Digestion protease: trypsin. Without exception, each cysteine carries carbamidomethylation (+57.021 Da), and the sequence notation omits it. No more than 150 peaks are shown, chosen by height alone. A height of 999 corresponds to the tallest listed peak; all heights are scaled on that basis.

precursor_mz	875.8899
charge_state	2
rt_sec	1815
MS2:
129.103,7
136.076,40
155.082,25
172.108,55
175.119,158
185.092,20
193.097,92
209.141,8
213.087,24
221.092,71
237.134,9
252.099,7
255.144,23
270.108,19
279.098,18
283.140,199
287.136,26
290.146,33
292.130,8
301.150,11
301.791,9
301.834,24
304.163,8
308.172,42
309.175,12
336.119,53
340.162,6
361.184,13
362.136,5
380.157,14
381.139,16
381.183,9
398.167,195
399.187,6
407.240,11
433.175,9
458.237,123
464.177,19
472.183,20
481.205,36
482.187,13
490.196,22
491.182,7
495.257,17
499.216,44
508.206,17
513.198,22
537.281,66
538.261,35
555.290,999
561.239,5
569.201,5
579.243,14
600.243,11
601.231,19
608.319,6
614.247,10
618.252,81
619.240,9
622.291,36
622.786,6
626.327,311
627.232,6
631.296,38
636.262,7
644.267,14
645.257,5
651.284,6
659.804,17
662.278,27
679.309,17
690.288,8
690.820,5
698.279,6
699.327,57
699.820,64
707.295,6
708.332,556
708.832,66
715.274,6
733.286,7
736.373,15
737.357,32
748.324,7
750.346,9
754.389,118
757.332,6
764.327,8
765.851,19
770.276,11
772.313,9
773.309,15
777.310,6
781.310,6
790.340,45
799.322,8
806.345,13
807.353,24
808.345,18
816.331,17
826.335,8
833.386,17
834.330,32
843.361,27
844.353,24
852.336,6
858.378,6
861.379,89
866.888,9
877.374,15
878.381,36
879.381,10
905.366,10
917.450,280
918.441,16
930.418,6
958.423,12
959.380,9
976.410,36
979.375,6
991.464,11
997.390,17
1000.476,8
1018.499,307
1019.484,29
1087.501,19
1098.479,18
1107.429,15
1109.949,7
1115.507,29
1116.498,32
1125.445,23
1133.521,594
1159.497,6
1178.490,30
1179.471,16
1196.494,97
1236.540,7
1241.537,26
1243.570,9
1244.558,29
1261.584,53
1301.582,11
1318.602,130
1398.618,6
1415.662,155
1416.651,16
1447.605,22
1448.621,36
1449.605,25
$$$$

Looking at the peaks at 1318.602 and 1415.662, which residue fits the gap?
Taking the difference yields 97.060, in agreement with proline (P), residue mass 97.053.

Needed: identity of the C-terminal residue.
The residue is arginine (R).

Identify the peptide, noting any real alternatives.
GYDPGQN(+0.98)TYQAPPADR
Confidence: 0.98

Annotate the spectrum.
m/z 136.076: imm. Y
m/z 155.082: internal-PG
m/z 175.119: y1
m/z 185.092: internal-DP-CO
m/z 193.097: a2
m/z 213.087: internal-DP
m/z 221.092: b2
m/z 270.108: internal-DPG
m/z 279.098: internal-YD
m/z 283.140: internal-PGQ
m/z 290.146: y2
m/z 292.130: internal-YQ
m/z 336.119: b3
m/z 361.184: y3
m/z 398.167: internal-DPGQ
m/z 433.175: b4
m/z 458.237: y4
m/z 472.183: b5-H2O
m/z 490.196: b5
m/z 499.216: internal-PGQN(+0.98)T
m/z 508.206: internal-QN(+0.98)TY
m/z 537.281: y5-H2O
m/z 538.261: y5-NH3
m/z 555.290: y5
m/z 600.243: b6-H2O
m/z 601.231: b6-NH3
m/z 608.319: y6-H2O
m/z 618.252: b6
m/z 622.291: y11-H2O++
m/z 626.327: y6
m/z 631.296: y11++
m/z 651.284: y12-NH3++
m/z 659.804: y12++
m/z 662.278: internal-PGQN(+0.98)TY
m/z 699.327: y13-H2O++
m/z 699.820: y13-NH3++
m/z 708.332: y13++
m/z 708.832: y13++ isotope
m/z 715.274: b7-H2O
m/z 733.286: b7
m/z 736.373: y7-H2O
m/z 737.357: y7-NH3
m/z 754.389: y7
m/z 757.332: y14-NH3++
m/z 765.851: y14++
m/z 834.330: b8
m/z 866.888: precursor-H2O++
m/z 917.450: y8
m/z 979.375: b9-H2O
m/z 997.390: b9
m/z 1000.476: y9-H2O
m/z 1018.499: y9
m/z 1107.429: b10-H2O
m/z 1115.507: y10-H2O
m/z 1116.498: y10-NH3
m/z 1125.445: b10
m/z 1133.521: y10
m/z 1178.490: b11-H2O
m/z 1179.471: b11-NH3
m/z 1196.494: b11
m/z 1243.570: y11-H2O
m/z 1244.558: y11-NH3
m/z 1261.584: y11
m/z 1301.582: y12-NH3
m/z 1318.602: y12
m/z 1398.618: y13-NH3
m/z 1415.662: y13